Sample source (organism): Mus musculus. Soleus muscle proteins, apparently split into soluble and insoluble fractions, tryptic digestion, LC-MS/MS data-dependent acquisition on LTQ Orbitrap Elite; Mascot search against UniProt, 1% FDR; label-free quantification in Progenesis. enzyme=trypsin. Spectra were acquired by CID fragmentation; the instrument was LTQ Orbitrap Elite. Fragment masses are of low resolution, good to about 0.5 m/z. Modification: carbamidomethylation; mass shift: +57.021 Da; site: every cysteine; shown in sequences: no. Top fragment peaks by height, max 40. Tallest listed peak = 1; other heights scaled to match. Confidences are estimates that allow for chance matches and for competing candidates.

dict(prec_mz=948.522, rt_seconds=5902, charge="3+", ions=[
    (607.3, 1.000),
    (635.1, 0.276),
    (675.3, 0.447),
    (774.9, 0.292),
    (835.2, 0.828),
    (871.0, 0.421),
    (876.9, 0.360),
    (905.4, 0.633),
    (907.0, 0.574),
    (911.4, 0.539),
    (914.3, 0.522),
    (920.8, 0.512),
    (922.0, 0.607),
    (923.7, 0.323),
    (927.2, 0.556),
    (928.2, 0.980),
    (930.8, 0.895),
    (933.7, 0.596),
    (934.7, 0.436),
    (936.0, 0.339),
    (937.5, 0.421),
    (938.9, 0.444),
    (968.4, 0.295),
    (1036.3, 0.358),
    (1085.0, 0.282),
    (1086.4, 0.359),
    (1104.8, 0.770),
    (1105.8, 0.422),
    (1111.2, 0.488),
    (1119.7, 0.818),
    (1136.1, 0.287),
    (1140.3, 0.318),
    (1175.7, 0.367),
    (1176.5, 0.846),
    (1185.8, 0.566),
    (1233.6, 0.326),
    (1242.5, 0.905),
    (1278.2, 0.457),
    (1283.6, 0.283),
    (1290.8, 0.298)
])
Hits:
  [Carbamyl]-VHVIDPPKIILDGLDADNTVTVIAGSK (prob. 0.35)
Neutral mass: 2842.544 Da
Fragment matches:
- 675.3: y7
- 1175.7: y12
- 1290.8: y13 +D
- 1233.6: y24^2
- 607.3: b5
- 635.1: b11^2
- 835.2: b15^2
- 928.2: b17^2 +AD
- 1085.0: b20^2 +NTV
- 1136.1: b21^2 +T